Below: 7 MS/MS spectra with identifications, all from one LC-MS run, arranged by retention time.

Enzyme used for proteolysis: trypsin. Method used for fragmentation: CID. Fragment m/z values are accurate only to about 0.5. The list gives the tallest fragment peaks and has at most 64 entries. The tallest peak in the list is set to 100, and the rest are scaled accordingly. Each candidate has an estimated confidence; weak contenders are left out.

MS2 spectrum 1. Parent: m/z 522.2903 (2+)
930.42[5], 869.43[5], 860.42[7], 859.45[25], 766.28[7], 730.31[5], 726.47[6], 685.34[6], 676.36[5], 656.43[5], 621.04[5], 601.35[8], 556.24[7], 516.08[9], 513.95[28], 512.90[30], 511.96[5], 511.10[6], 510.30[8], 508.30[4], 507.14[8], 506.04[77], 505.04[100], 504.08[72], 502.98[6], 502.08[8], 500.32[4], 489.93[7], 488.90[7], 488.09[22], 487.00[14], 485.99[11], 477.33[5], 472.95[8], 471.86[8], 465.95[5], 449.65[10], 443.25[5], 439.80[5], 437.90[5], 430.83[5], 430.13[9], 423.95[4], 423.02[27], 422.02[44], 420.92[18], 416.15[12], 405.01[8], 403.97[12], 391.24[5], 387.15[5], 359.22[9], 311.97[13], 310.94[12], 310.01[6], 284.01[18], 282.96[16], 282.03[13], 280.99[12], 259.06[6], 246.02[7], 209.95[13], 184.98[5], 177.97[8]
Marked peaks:
ion	m/z
b(2)	184.98
y(2)	246.02
y(3)	359.22
y(7)^2	430.13
b(4)	443.25
y(4)	488.09
y(4) iso1	488.90
precursor-H2O^2	512.90
b(5)	556.24
y(5)	601.35
b(6)	685.34
y(6)	730.31
y(7)	859.45
y(7) iso1	860.42
b(8)	869.43
y(8)	930.42
Peptide call: LAEELELAR
P(correct): 0.99
PTMs: none | Bonds covered: 8 of 8

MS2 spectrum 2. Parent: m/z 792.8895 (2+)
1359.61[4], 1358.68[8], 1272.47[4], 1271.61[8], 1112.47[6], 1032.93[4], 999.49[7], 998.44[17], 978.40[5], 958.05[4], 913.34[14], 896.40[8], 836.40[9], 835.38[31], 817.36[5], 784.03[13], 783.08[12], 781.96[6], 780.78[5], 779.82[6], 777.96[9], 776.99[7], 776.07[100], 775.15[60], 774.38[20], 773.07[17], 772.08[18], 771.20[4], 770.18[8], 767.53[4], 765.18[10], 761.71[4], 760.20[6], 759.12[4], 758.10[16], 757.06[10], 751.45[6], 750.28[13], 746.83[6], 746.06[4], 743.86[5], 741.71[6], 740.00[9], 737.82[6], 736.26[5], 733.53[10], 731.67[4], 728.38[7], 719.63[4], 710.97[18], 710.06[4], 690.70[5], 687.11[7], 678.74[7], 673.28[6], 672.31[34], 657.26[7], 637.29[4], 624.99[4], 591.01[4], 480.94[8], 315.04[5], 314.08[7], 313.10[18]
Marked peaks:
ion	m/z
y(6)	672.31
y(6) iso1	673.28
y(12)^2	736.26
b(6)	750.28
b(6) iso1	751.45
precursor-H2O^2	784.03
y(7)-H2O	817.36
y(7)	835.38
y(7) iso1	836.40
b(7)-NH3	896.40
b(7)	913.34
y(8)	998.44
y(8) iso1	999.49
y(9)	1112.47
y(11)	1358.68
y(11) iso1	1359.61
Peptide call: IIDMNYYPVETAR
P(correct): 0.99
PTMs: none | Bonds covered: 6 of 12

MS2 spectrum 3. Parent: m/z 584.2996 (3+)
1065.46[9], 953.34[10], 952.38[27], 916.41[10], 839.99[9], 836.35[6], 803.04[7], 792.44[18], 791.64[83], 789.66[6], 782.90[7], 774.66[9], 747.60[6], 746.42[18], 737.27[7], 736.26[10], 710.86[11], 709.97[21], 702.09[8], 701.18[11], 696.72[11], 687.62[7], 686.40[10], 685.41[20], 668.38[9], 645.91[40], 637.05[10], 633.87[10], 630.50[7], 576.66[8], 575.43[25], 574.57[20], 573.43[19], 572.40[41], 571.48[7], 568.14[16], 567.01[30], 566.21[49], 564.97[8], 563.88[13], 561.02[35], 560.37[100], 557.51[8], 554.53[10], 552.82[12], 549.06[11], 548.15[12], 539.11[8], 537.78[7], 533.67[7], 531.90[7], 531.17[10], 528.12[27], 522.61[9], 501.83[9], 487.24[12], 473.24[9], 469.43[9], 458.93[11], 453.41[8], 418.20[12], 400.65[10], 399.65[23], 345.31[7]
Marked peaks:
ion	m/z
b(8)^2	418.20
y(9)^2	458.93
y(5)	487.24
b(13)^2 or y(7)-H2O	668.38
b(14)^2	696.72
b(7)	736.26
b(15)^2	746.42
b(16)^2	803.04
y(9)	916.41
b(10)	1065.46
Peptide call: TAESSFLVDDAQAGVLK
P(correct): 0.90
PTMs: none | Bonds covered: 7 of 16

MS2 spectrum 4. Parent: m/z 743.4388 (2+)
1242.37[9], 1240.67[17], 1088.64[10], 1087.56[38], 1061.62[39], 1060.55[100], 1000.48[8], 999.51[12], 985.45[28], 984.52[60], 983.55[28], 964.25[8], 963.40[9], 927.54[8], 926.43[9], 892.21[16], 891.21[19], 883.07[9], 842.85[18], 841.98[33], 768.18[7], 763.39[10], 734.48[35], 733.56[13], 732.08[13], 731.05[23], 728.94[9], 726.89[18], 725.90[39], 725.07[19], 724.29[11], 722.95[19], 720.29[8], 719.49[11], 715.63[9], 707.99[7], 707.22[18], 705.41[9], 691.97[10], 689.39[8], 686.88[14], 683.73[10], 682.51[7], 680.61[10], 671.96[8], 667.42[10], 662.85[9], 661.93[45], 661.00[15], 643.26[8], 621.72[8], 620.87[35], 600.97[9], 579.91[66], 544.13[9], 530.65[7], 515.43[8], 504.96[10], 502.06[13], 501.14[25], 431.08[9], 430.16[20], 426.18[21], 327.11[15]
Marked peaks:
ion	m/z
b(3)	327.11
b(4)	426.18
y(5)	515.43
y(10)^2	530.65
y(13)^2	686.88
b(7)-H2O	705.41
precursor-H2O^2	734.48
y(7)	763.39
y(9)	963.40
y(10)	1060.55
y(10) iso1	1061.62
b(12) or y(12)-H2O	1240.67
Peptide call: LNVVPTVTM[Oxidation]LGVVK
P(correct): 0.99
PTMs: oxidation on M9 | Bonds covered: 6 of 13

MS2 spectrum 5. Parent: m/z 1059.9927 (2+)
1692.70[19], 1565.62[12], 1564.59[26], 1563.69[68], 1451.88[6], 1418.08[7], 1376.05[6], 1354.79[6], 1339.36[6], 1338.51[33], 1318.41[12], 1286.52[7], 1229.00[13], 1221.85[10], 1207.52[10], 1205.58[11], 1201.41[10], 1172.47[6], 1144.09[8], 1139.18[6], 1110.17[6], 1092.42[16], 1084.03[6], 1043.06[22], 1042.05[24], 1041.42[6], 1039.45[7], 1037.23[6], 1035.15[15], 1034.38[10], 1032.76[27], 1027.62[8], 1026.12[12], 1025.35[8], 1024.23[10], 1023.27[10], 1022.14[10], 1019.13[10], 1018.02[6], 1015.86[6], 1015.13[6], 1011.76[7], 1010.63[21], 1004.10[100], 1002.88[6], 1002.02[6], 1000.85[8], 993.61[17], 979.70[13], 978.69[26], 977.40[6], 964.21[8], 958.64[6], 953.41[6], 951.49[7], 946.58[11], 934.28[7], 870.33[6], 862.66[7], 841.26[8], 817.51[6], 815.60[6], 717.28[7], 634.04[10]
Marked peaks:
ion	m/z
y(17)-H2O^2	951.49
y(10)	1092.42
y(11)	1205.58
y(14)	1563.69
y(14) iso1	1564.59
y(15)	1692.70
Peptide call: AQNIEPC[Carbamidomethyl]TLVMDLEGTDGR
P(correct): 0.90
PTMs: carbamidomethylation on C7 | Bonds covered: 4 of 18

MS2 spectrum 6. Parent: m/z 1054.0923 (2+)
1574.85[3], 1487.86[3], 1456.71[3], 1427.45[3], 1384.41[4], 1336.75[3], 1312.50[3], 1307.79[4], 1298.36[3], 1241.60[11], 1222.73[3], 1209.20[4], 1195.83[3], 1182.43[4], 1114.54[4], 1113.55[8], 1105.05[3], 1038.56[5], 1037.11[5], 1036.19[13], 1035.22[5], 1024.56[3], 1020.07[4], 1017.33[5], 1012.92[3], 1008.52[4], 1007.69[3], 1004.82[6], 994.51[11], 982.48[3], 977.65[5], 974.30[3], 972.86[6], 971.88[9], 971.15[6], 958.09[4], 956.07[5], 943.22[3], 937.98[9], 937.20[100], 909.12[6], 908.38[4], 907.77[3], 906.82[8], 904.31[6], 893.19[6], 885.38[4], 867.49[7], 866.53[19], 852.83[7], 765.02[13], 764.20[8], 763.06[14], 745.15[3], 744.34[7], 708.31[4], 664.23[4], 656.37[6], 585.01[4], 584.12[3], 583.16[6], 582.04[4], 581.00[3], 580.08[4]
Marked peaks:
ion	m/z
y(6)	656.37
a(7)	744.34
y(8)	866.53
b(8)	885.38
y(17)^2	937.20
b(9)-H2O	982.48
y(9)	994.51
b(10)	1113.55
b(10) iso1	1114.54
y(11)	1222.73
b(11)	1241.60
Peptide call: YAPPTELLDLQPLPVTALR
P(correct): 0.90
PTMs: none | Bonds covered: 5 of 18

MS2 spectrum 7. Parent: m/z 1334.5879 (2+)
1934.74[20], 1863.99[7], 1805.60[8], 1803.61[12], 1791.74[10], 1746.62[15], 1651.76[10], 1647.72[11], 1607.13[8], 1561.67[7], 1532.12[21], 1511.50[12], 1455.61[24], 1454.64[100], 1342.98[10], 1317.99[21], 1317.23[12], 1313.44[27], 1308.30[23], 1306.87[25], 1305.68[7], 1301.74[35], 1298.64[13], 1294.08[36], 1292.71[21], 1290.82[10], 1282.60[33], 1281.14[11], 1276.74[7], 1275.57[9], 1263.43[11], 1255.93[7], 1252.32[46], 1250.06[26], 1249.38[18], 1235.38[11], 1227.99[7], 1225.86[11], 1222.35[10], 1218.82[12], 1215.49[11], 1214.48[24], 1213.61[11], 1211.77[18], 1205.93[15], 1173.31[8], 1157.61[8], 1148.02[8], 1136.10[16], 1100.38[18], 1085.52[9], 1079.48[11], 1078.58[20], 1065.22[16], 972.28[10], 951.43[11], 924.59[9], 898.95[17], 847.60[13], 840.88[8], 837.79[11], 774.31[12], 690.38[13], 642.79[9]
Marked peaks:
ion	m/z
y(8)	951.43
b(10)	1085.52
b(11)	1214.48
b(11) iso1	1215.49
y(12)	1454.64
y(12) iso1	1455.61
y(14)	1746.62
y(15)	1803.61
y(16)	1934.74
Peptide call: IGMAFDVMGYEPYQDSFLDDQAR
P(correct): 0.90
PTMs: none | Bonds covered: 6 of 22